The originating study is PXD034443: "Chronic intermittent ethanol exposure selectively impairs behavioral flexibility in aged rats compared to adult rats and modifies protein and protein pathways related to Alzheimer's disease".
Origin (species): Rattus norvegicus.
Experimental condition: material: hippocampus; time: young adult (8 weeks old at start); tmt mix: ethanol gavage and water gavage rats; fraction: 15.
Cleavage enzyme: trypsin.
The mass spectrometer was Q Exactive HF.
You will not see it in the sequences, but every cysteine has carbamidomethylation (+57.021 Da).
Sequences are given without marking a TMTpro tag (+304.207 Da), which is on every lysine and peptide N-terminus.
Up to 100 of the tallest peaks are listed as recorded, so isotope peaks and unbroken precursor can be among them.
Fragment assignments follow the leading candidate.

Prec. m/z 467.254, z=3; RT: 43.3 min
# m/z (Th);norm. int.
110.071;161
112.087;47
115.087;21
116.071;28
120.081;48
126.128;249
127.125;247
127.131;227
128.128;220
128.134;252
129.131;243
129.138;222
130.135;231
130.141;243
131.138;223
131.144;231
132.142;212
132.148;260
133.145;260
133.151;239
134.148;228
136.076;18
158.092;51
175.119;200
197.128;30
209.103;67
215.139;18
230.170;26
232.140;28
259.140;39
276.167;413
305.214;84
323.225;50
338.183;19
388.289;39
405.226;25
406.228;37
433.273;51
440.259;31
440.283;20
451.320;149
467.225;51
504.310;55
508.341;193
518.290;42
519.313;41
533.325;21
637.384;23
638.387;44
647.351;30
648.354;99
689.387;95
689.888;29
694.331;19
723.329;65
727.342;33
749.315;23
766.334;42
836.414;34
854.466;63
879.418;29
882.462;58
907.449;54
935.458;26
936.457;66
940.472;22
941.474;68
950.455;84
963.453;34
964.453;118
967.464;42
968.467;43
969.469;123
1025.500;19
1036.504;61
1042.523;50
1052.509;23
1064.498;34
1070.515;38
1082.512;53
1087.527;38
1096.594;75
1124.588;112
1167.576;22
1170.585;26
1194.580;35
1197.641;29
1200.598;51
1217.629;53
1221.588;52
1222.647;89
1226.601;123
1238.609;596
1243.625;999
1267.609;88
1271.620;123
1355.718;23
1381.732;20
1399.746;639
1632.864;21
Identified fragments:
1399.746 precursor+
276.167 y2+
132.148 tag reporter
133.145 tag reporter
128.134 tag reporter
126.128 tag reporter
127.125 tag reporter
129.131 tag reporter
130.141 tag reporter
133.151 tag reporter
130.135 tag reporter
131.144 tag reporter
134.148 tag reporter
127.131 tag reporter
131.138 tag reporter
129.138 tag reporter
128.128 tag reporter
132.142 tag reporter
175.119 y1+
1124.588 b7+
305.214 whole tag
950.455 y8-NH3+
1096.594 a7+
854.466 a5+
882.462 b5+
504.310 b2+
158.092 y1-NH3+
433.273 b1+
112.087 imm(R-NH3)
766.334 y6-NH3+
518.290 y4+
259.140 y2-NH3+
879.418 y7-NH3+
Call: QALNEIETR with a sodium ion in place of a proton (+21.982 Da) (unlocalised)
How sure: very likely